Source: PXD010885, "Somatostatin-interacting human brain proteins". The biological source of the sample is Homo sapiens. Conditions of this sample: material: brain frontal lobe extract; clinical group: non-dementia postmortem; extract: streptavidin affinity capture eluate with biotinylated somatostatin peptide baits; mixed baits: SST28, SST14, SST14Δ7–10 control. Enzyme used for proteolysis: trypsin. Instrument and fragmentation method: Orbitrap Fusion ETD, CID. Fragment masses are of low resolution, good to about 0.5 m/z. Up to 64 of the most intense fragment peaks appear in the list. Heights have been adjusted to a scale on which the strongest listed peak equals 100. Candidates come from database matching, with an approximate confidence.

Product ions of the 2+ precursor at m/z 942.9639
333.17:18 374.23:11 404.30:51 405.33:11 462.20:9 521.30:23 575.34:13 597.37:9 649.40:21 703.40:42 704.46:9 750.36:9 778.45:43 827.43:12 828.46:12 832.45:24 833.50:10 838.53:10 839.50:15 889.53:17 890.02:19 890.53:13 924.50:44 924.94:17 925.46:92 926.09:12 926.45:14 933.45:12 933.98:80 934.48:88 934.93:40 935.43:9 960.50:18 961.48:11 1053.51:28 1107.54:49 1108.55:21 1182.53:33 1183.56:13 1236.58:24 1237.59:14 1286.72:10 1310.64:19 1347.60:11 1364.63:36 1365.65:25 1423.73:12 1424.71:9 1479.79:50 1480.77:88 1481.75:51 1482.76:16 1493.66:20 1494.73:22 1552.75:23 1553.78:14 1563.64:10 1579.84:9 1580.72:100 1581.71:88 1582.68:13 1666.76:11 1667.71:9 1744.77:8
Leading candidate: [+304.2054]-SEQEFQEQLESAR
Certainty: 0.99
Lower-ranked matches: nothing close
PTMs: an iTRAQ 8-plex tag on the N-terminus
Elemental formula: C72[13C]7H125N22[15N]O30
Theoretical neutral mass: 1883.9168 Da
Error: -1.9 ppm
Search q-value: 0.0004
Species: Homo sapiens
Order taken from the database: S11-R13
Fragment assignments: {"y3 +SAR": 333.17, "y4 +E": 462.20, "y5 +L": 575.34, "y6 +Q": 703.40, "y7 +E": 832.45, "y8 +Q": 960.50, "y9 +F": 1107.54, "y10 +E": 1236.58, "y11 +Q": 1364.63, "y12 +E": 1493.66, "b2 +[+304.2054]-SE": 521.30, "b3 +Q": 649.40, "b4 +E": 778.45, "b5 +F": 925.46, "b6 +Q": 1053.51, "b7 +E": 1182.53, "b8 +Q": 1310.64, "b9 +L": 1423.73, "b10 +E": 1552.75, "y11-NH3": 1347.60, "a4": 750.36, "precursor-H2O(2+)": 933.98, "y6+i": 704.46, "y7+i": 833.50, "y8+i": 961.48, "y9+i": 1108.55, "b7+i": 1183.56, "y10+i": 1237.59, "y11+i": 1365.65, "b9+i": 1424.71, "y12+i": 1494.73, "b10+i": 1553.78}